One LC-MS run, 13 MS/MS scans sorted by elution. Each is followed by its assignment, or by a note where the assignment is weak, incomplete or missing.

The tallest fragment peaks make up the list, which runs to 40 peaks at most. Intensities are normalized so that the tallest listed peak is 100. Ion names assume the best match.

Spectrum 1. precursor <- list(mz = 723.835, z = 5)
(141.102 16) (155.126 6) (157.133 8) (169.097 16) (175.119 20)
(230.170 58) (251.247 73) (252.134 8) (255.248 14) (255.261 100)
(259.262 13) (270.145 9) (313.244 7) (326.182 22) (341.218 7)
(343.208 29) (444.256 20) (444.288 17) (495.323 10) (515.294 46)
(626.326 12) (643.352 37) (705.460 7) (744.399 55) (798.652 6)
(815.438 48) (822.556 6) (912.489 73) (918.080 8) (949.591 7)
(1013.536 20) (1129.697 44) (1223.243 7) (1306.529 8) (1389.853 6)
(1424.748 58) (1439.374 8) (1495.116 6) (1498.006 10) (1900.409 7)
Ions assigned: 175.119 y1; 343.208 y3; 444.256 y4; 515.294 y5; 643.352 y6; 744.399 y7; 815.438 y8; 912.489 y9; 1013.536 y10; 1424.748 y15; 1129.697 b6; 326.182 y3-NH3; 626.326 y6-NH3; 141.102 PA-CO internal; 169.097 PA internal; 252.134 PTA-H2O internal; 270.145 PTA internal; 341.218 NIL internal; 495.323 HK[+229.1629] internal; 705.460 K[+229.1629]PIH internal; 230.170 cleaved tag
Potential peptides: {"[+229.1629]-K[+229.1629]SNILDK[+229.1629]PIHK[+229.1629]PTAAATPATQATPAR": "90%"}
Modifications: a TMT 6/10/11-plex tag on the N-terminus, a TMT 6/10/11-plex tag on K1, a TMT 6/10/11-plex tag on K7 and a TMT 6/10/11-plex tag on K11 | From protein: Coronin-1B/1C/6 (MGAL_10B050757, A0A8B6EMU2) | Taxon: Mytilus galloprovincialis

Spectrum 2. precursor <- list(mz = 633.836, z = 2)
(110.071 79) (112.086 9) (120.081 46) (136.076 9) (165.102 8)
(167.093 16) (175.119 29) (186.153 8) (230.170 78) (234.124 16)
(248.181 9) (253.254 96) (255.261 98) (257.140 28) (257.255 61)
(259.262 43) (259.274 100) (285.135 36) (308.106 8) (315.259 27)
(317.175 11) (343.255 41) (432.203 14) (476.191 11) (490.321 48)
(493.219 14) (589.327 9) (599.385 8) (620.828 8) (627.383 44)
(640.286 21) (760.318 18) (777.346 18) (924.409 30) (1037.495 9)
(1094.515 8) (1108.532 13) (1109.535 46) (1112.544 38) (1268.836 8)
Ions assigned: 175.119 y1; 493.219 y4; 640.286 y5; 777.346 y6; 924.409 y7; 343.255 b1; 490.321 b2; 627.383 b3; 476.191 y4-NH3; 760.318 y6-NH3; 315.259 a1; 599.385 a3; 432.203 FHF internal; 110.071 imm H; 112.086 imm R-NH3; 120.081 imm F; 230.170 cleaved tag
Potential peptides: {"[+229.1629]-LFHFC[+57.0215]GTR": "99%"}
Modifications: a TMT 6/10/11-plex tag on the N-terminus and carbamidomethylation on C5 | From protein: Actin-modulator (MGAL_10B002664, A0A8B6D0L8) | Taxon: Mytilus galloprovincialis

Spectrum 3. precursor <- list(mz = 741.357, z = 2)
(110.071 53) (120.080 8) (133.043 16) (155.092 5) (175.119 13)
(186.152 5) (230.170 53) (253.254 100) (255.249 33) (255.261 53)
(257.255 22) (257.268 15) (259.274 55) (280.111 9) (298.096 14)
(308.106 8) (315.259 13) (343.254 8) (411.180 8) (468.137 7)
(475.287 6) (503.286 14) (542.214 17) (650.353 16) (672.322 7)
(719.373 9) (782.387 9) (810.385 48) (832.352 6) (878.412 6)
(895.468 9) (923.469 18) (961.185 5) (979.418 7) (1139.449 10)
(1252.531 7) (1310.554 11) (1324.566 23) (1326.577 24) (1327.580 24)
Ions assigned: 175.119 y1; 672.322 y5; 832.352 y6; 979.418 y7; 1139.449 y8; 343.254 b1; 503.286 b2; 650.353 b3; 810.385 b4; 923.469 b5; 542.214 y4-NH3; 315.259 a1; 475.287 a2; 782.387 a4; 895.468 a5; 411.180 C[+57.0215]LH internal; 468.137 C[+57.0215]FC[+57.0215] internal; 110.071 imm H; 120.080 imm F; 133.043 imm C(cam); 230.170 cleaved tag
Potential peptides: {"[+229.1629]-LC[+57.0215]FC[+57.0215]LHC[+57.0215]SR": "99%"}
Modifications: a TMT 6/10/11-plex tag on the N-terminus, carbamidomethylation on C2, carbamidomethylation on C4 and carbamidomethylation on C7

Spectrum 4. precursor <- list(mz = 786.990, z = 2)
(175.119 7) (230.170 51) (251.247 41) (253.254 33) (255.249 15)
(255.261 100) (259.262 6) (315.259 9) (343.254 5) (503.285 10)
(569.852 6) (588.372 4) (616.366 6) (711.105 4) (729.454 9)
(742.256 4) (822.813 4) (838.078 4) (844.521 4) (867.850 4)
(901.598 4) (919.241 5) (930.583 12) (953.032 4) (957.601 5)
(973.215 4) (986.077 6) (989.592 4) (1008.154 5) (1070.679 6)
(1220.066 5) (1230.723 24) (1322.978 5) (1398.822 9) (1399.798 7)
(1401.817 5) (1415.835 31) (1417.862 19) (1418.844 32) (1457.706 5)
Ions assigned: 175.119 y1; 844.521 y5; 957.601 y6; 1070.679 y7; 1230.723 y8; 343.254 b1; 503.285 b2; 616.366 b3; 729.454 b4; 315.259 a1; 588.372 a3; 230.170 cleaved tag
Potential peptides: {"[+229.1629]-IC[+57.0215]LLK[+229.1629]PTNR": "99%"}
Modifications: a TMT 6/10/11-plex tag on the N-terminus, carbamidomethylation on C2 and a TMT 6/10/11-plex tag on K5 | From protein: SUEL-type lectin domain-containing protein (MGAL_10B065918, A0A8B6CG91) | Taxon: Mytilus galloprovincialis

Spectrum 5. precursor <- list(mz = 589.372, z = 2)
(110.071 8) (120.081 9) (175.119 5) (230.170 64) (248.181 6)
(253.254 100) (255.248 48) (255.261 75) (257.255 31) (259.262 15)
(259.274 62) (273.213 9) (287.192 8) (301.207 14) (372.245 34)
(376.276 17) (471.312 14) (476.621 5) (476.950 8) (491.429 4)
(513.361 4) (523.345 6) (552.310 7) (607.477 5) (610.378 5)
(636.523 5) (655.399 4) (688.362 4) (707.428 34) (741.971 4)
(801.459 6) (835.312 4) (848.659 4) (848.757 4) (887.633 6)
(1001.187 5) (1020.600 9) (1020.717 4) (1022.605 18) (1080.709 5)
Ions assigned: 376.276 y1; 523.345 y2; 610.378 y3; 707.428 y4; 301.207 b1; 372.245 b2; 471.312 b3; 655.399 b5; 273.213 a1; 120.081 imm F; 230.170 cleaved tag
Potential peptides: {"[+229.1629]-AAVPSFK[+229.1629]": "99%"}
Modifications: a TMT 6/10/11-plex tag on the N-terminus and a TMT 6/10/11-plex tag on K7 | From protein: Serpin domain-containing protein (MGAL_10B025253, A0A8B6FZA3) | Taxon: Mytilus galloprovincialis

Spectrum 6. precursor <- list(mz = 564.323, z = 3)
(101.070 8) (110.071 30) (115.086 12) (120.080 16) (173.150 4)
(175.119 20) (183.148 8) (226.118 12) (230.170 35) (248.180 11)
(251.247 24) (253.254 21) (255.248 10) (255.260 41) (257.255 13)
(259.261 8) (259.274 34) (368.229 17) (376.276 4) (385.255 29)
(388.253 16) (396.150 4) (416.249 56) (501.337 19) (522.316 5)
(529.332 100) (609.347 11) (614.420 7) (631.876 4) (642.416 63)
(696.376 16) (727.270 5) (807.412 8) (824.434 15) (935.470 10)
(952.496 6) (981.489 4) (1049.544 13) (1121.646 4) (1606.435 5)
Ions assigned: 175.119 y1; 385.255 y3; 522.316 y4; 609.347 y5; 696.376 y6; 824.434 y7; 952.496 y8; 1049.544 y9; 416.249 b1; 529.332 b2; 642.416 b3; 368.229 y3-NH3; 807.412 y7-NH3; 935.470 y8-NH3; 388.253 a1; 501.337 a2; 614.420 a3; 226.118 PQ internal; 101.070 imm Q; 110.071 imm H; 230.170 cleaved tag
Potential peptides: {"[+229.1629]-WLLPQQSSHPLR": "99%"}
Modifications: a TMT 6/10/11-plex tag on the N-terminus | From protein: Uncharacterized protein (MGAL_10B051169, A0A8B6CNN3) | Taxon: Mytilus galloprovincialis

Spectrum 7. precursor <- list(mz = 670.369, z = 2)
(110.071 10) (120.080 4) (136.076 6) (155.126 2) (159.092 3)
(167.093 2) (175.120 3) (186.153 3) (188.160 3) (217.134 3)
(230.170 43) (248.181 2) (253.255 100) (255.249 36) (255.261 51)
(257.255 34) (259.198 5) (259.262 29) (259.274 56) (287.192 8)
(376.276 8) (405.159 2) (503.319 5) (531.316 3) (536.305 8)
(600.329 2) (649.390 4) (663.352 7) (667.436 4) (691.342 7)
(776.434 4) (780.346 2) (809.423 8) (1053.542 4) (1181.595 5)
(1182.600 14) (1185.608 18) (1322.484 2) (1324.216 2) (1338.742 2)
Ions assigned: 376.276 y1; 536.305 y2; 649.390 y3; 809.423 y4; 1053.542 y6; 287.192 b1; 531.316 b3; 691.342 b4; 259.198 a1; 503.319 a3; 663.352 a4; 120.080 imm F; 230.170 cleaved tag
Potential peptides: {"[+229.1629]-GPFC[+57.0215]LC[+57.0215]K[+229.1629]": "90%"}
Modifications: a TMT 6/10/11-plex tag on the N-terminus, carbamidomethylation on C4, carbamidomethylation on C6 and a TMT 6/10/11-plex tag on K7

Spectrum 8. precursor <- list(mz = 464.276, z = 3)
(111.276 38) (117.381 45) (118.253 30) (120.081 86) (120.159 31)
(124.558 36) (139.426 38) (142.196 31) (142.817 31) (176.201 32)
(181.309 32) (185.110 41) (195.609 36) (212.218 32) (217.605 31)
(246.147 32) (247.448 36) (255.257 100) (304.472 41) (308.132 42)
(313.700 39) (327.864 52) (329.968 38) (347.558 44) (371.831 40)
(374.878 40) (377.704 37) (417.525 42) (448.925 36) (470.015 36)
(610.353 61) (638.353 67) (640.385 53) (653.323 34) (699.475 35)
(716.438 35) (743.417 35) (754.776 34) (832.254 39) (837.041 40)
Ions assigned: 640.385 y3; 638.353 b4; 610.353 a4; 120.081 imm F
Potential peptides: {"[+229.1629]-GFGFITYK[+229.1629]": "85%"}
Modifications: a TMT 6/10/11-plex tag on the N-terminus and a TMT 6/10/11-plex tag on K8 | From protein: Heterogeneous nuclear ribonucleoprotein A1/A3 (MGAL_10B015944, A0A8B6D225) | Taxon: Mytilus galloprovincialis

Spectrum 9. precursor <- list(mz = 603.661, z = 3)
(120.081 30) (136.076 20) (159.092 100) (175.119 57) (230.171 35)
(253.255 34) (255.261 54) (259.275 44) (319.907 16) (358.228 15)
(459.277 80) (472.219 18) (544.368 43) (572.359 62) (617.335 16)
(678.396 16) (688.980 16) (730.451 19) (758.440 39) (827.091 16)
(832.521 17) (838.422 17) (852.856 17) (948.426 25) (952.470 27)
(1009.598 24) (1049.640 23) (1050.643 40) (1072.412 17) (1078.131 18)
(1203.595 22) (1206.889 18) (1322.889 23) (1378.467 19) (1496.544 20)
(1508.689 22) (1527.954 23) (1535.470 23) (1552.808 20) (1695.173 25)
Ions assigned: 175.119 y1; 678.396 y5; 838.422 y6; 952.470 y7; 358.228 b2; 459.277 b3; 572.359 b4; 758.440 b5; 544.368 a4; 136.076 imm Y; 159.092 imm W; 230.171 cleaved tag
Potential peptides: {"[+229.1629]-AGTIWVNC[+57.0215]YNILR": "99%"}
Modifications: a TMT 6/10/11-plex tag on the N-terminus and carbamidomethylation on C8 | From protein: Omega-crystallin (MGAL_10B023521, A0A8B6GKQ4) | Taxon: Mytilus galloprovincialis

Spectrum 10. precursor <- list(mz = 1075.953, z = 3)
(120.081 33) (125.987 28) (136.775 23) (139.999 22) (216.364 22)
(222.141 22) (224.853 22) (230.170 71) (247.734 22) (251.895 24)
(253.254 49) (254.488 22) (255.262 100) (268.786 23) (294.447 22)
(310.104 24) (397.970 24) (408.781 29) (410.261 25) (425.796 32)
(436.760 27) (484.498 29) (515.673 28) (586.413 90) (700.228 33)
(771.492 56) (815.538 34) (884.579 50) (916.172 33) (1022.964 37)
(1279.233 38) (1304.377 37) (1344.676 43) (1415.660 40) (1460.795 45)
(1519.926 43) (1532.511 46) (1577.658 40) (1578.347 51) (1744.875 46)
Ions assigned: 586.413 y3; 771.492 y5; 884.579 y6; 815.538 b3; 120.081 imm F; 230.170 cleaved tag
Potential peptides: {"[+229.1629]-IK[+229.1629]DSTFTIGQEFQSTSLIGQPLK[+229.1629]": "60%"}

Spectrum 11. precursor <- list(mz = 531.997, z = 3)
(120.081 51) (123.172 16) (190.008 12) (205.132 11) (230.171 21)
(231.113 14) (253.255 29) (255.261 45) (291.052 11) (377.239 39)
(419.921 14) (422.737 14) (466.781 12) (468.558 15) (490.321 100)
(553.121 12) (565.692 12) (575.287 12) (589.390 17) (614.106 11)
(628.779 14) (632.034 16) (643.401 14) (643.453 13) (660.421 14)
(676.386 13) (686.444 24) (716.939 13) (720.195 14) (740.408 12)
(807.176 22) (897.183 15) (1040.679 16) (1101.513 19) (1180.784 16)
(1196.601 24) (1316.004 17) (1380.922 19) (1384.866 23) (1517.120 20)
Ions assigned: 589.390 y3; 660.421 y4; 377.239 b1; 490.321 b2; 686.444 b4; 643.401 y4-NH3; 120.081 imm F; 230.171 cleaved tag
Potential peptides: {"[+229.1629]-FLPVFTAVNK[+229.1629]": "99%"}
Modifications: a TMT 6/10/11-plex tag on the N-terminus and a TMT 6/10/11-plex tag on K10 | From protein: Uncharacterized protein (MGAL_10B015146, A0A8B6CXK0) | Taxon: Mytilus galloprovincialis

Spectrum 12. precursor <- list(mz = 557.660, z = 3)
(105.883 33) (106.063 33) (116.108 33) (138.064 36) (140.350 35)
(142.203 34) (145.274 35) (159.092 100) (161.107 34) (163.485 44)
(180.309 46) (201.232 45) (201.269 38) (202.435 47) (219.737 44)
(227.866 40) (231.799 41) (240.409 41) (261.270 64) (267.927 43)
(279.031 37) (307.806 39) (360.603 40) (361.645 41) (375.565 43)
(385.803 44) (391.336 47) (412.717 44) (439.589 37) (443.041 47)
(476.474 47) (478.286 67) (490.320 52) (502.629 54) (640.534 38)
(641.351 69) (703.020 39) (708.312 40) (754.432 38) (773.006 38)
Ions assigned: 490.320 y3; 478.286 b2; 641.351 b3; 754.432 b4; 159.092 imm W
Potential peptides: {"[+229.1629]-FTYIQWIGGK[+229.1629]": "90%"}
Modifications: a TMT 6/10/11-plex tag on the N-terminus and a TMT 6/10/11-plex tag on K10 | From protein: Coactosin-like protein (MGAL_10B065648, A0A8B6FSW2) | Taxon: Mytilus galloprovincialis

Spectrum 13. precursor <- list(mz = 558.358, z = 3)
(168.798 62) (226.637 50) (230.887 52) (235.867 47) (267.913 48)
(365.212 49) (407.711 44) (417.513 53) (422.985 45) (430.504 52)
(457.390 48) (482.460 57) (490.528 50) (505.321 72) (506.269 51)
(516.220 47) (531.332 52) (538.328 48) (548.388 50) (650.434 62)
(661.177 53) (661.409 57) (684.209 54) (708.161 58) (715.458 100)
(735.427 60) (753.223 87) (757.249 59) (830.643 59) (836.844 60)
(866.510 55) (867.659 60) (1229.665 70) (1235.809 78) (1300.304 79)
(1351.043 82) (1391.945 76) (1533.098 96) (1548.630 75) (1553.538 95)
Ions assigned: 505.321 y2; 661.409 y4; 531.332 b3; 715.458 b5
Potential peptides: {"[+229.1629]-LSTIALALGVEK[+229.1629]": "90%"}
Modifications: a TMT 6/10/11-plex tag on the N-terminus and a TMT 6/10/11-plex tag on K12 | From protein: Serine/threonine-protein phosphatase 2A regulatory subunit A (MGAL_10B028679, A0A8B6HB25) | Taxon: Mytilus galloprovincialis

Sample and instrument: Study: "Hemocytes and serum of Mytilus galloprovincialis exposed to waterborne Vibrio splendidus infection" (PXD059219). The sample under study is from Mytilus galloprovincialis. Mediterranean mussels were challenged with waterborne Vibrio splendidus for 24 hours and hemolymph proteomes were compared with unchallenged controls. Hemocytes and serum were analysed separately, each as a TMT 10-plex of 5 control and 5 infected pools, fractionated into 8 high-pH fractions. Cleavage enzyme: trypsin. MS used: LTQ Orbitrap Elite.